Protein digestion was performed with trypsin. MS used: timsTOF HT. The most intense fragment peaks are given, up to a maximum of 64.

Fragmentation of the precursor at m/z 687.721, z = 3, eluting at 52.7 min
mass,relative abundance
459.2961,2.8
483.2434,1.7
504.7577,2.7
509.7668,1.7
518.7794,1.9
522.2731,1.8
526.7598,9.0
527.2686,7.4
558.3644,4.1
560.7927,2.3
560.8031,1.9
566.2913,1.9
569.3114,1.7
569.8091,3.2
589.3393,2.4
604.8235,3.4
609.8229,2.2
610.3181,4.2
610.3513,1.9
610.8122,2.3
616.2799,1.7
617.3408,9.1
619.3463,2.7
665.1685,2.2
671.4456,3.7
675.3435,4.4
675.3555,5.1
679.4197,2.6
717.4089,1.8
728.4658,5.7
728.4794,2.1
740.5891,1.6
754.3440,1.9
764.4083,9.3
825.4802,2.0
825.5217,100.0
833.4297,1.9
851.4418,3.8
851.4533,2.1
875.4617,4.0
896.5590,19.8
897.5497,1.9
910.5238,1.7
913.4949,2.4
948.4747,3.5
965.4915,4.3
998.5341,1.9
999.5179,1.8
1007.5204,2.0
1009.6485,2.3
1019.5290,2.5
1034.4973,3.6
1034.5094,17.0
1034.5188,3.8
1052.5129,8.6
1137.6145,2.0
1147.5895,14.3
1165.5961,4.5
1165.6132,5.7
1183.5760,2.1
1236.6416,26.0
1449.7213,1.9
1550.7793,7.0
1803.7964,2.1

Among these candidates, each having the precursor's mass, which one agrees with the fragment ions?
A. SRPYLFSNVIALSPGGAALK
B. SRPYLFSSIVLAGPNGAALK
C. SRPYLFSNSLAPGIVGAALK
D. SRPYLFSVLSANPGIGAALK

Answer: C

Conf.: very high
Fragment matches: 459.30: y_5, 483.24: b_8²⁺, 526.76: b_9²⁺, 558.36: y_6, 609.82: b_11-H2O²⁺, 610.32: b_11-NH3²⁺, 617.34: b_5, 671.45: y_7, 728.47: y_8, 764.41: b_6, 825.52: y_9, 833.43: b_7-H2O, 851.44: b_7, 896.56: y_10, 948.47: b_8-NH3, 965.49: b_8, 1009.65: y_11, 1034.51: b_9-H2O, 1052.51: b_9, 1147.59: b_10-H2O, 1165.60: b_10, 1236.64: b_11